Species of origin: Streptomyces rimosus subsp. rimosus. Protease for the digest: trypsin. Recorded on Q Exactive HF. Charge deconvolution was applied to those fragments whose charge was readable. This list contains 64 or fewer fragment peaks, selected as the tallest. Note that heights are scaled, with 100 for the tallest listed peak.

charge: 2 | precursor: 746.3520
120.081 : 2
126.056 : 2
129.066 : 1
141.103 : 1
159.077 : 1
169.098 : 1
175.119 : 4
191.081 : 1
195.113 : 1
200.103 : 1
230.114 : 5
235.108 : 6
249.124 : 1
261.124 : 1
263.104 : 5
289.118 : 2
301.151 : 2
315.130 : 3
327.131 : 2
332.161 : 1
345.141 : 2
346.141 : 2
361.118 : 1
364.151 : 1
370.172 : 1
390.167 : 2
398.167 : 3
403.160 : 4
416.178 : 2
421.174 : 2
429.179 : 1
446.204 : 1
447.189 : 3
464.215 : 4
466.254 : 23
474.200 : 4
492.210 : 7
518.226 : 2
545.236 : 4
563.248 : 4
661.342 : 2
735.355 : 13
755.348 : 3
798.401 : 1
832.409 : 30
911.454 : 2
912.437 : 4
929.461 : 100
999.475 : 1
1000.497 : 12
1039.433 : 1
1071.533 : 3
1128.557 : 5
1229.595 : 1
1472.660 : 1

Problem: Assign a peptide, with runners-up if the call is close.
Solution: DFTGAAPPPGDGPHR (99%)

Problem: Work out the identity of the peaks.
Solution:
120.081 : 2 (imm(F))
126.056 : 2 (?)
129.066 : 1 (GA internal)
141.103 : 1 (AP-CO internal)
159.077 : 1 (TG internal)
169.098 : 1 (AP internal)
175.119 : 4 (y1)
191.081 : 1 (?)
195.113 : 1 (PP internal)
200.103 : 1 (GAA internal)
230.114 : 5 (TGA internal)
235.108 : 6 (a2)
249.124 : 1 (FT internal)
261.124 : 1 (?)
263.104 : 5 (b2)
289.118 : 2 (?)
301.151 : 2 (TGAA internal)
315.130 : 3 (?)
327.131 : 2 (PGDG internal)
332.161 : 1 (?)
345.141 : 2 (?)
346.141 : 2 (b3-H2O)
361.118 : 1 (?)
364.151 : 1 (b3)
370.172 : 1 (?)
390.167 : 2 (?)
398.167 : 3 (?)
403.160 : 4 (b4-H2O)
416.178 : 2 (?)
421.174 : 2 (b4)
429.179 : 1 (?)
446.204 : 1 (?)
447.189 : 3 (?)
464.215 : 4 (a5)
466.254 : 23 (y4)
474.200 : 4 (b5-H2O)
492.210 : 7 (b5)
518.226 : 2 (?)
545.236 : 4 (b6-H2O)
563.248 : 4 (b6)
661.342 : 2 (?)
735.355 : 13 (y7)
755.348 : 3 (?)
798.401 : 1 (?)
832.409 : 30 (y8)
911.454 : 2 (y9-H2O)
912.437 : 4 (y9-NH3)
929.461 : 100 (y9)
999.475 : 1 (?)
1000.497 : 12 (y10)
1039.433 : 1 (?)
1071.533 : 3 (y11)
1128.557 : 5 (y12)
1229.595 : 1 (y13)
1472.660 : 1 (?)

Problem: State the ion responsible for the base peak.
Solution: At m/z 929.461 the ion is y9, which denotes the last 9 residues (PPPGDGPHR), charge 1+.

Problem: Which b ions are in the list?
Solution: b2, b3, b4, b5 and b6.